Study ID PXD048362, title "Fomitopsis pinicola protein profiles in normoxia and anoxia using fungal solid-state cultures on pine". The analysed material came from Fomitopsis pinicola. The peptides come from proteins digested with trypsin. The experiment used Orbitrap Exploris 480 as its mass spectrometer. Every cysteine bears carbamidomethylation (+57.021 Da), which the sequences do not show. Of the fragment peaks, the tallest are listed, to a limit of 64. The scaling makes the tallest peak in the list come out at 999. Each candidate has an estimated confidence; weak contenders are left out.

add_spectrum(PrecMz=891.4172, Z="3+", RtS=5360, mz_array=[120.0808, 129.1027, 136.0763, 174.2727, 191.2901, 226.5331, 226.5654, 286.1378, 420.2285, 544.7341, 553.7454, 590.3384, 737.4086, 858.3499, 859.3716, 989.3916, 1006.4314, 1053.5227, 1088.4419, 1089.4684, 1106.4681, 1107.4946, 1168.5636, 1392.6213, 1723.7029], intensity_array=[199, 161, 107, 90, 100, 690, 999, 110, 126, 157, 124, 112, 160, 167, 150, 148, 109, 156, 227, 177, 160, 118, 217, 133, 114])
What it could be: {"VAERGDDDFTVADLDGMQFGIAAMK": "90%"}
Formula: C114H178N30O40S2 | Precursor error: +1.5 ppm | Explained intensity: 38% | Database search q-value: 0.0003 | Residues whose order the peaks leave open: V1-D8, F9-T10, V11-L14, G16-Q18, G20-I21, A22-K25
Assignments: 120.0808 is immonium F, 129.1027 is y1-H2O, 420.2285 is y4, 544.7341 is b10-H2O²⁺, 553.7454 is b10²⁺, 590.3384 is y6, 737.4086 is y7, 858.3499 is b8, 1053.5227 is y10, 1089.4684 is b10-NH3, 1106.4681 is b10, 1168.5636 is y11